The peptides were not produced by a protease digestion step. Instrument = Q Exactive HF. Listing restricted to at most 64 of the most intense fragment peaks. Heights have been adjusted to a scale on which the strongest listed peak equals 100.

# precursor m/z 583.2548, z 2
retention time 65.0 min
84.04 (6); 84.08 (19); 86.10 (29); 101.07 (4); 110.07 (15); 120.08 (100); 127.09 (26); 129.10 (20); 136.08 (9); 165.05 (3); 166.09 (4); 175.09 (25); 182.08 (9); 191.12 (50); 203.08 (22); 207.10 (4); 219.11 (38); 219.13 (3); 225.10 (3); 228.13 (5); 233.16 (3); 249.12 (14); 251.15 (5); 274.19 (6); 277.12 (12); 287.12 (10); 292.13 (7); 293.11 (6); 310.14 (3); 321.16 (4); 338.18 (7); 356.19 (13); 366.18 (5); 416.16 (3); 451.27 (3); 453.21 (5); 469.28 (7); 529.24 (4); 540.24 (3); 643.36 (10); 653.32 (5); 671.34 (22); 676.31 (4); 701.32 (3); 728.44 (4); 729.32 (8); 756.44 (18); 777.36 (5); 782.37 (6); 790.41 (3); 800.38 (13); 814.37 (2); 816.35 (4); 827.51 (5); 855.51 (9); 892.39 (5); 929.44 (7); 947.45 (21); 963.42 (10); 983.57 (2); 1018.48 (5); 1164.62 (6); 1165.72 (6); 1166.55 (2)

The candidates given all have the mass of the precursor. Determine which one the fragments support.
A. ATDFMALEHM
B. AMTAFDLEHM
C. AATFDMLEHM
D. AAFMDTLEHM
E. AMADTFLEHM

Select E (AMADTFLEHM). Matches (b and y ions) = 3 for A, 5 for B, 3 for C, 3 for D and 8 for E.

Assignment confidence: secure, 99%
Interpreted peaks: {"immonium F": 120.08, "immonium L/I": 86.10, "a2": 175.09, "b2": 203.08, "immonium H": 110.07, "y2": 287.12, "y8": 963.42, "immonium E-H2O": 84.04, "y6": 777.36, "y7": 892.39, "y5": 676.31, "y4": 529.24, "y3": 416.16}
Probably mixed in: FAFESDLHSL (2+, m/z 583.28): b2 219.11, y2 219.13, y3 356.19, b3 366.18, y4 469.28, y6 671.34, y7 800.38, y8 947.45, y9 1018.48